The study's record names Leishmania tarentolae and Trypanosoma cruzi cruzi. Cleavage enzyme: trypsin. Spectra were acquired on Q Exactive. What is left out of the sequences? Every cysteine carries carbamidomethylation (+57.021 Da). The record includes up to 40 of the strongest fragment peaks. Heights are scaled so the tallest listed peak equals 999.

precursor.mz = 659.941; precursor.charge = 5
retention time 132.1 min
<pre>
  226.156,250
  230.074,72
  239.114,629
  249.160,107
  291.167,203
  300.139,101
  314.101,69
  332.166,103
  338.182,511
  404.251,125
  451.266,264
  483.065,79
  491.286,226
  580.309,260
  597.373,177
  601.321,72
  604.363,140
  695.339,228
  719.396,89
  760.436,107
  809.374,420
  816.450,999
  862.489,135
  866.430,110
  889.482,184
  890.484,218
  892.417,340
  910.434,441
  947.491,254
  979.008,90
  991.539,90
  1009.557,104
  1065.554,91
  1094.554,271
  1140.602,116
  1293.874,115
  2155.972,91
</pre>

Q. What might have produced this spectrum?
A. THVLEDNTVSMIPKHELEKFMPDISLGSK
Match probability: 0.99

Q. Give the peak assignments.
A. y3+ at 291.167; y4+ at 404.251; y5+ at 491.286; y6+ at 604.363; y7+ at 719.396; y8+ at 816.450; y9+ at 947.491; y10+ at 1094.554; y28+++ at 1065.554; b2+ at 239.114; b3+ at 338.182; b4+ at 451.266; b5+ at 580.309; b6+ at 695.339; b7+ at 809.374; b8+ at 910.434; b8-H2O+ at 892.417; int PK at 226.156; int SMI at 332.166

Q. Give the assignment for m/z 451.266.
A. The ion observed at m/z 451.266 is b4+. It represents the first 4 residues (THVL), charge 1+.

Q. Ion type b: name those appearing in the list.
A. b2, b3, b4, b5, b6, b7 and b8.

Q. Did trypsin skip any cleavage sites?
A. Missed after K14 and K19; count 2.

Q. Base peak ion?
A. m/z 816.450 is labelled y8+, which refers to the last 8 residues (PDISLGSK), charge 1+.